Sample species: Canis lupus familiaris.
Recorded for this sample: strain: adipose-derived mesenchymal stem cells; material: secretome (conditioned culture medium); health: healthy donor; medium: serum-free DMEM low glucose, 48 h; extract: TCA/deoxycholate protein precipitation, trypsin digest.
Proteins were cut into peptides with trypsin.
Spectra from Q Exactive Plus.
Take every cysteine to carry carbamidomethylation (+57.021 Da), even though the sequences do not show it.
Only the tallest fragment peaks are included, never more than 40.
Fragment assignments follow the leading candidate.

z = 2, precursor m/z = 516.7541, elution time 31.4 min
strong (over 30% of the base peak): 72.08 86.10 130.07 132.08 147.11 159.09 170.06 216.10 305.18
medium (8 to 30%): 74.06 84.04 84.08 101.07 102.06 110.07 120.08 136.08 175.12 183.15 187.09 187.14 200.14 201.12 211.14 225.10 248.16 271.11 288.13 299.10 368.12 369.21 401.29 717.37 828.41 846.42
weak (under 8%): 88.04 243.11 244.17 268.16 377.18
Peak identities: 147.11 -> y1, 248.16 -> y2, 305.18 -> y3, 717.37 -> y7, 846.42 -> y8, 201.12 -> y4-NH3^2+, 828.41 -> y8-H2O, 288.13 -> a2, 268.16 -> PLG internal, 369.21 -> PLGT internal, 74.06 -> imm(T), 84.04 -> imm(E-H2O), 84.08 -> imm(K-NH3), 86.10 -> imm(L/I), 88.04 -> imm(D), 102.06 -> imm(E), 159.09 -> imm(W)
Sequence: WESDPLGTK [0.99]
Modified residues: none
Monoisotopic mass: 1031.4924 Da
Precursor mass error: +1.2 ppm
Intensity explained: 45%
Bond coverage: 5 of 8
Order taken from the database: S3-L6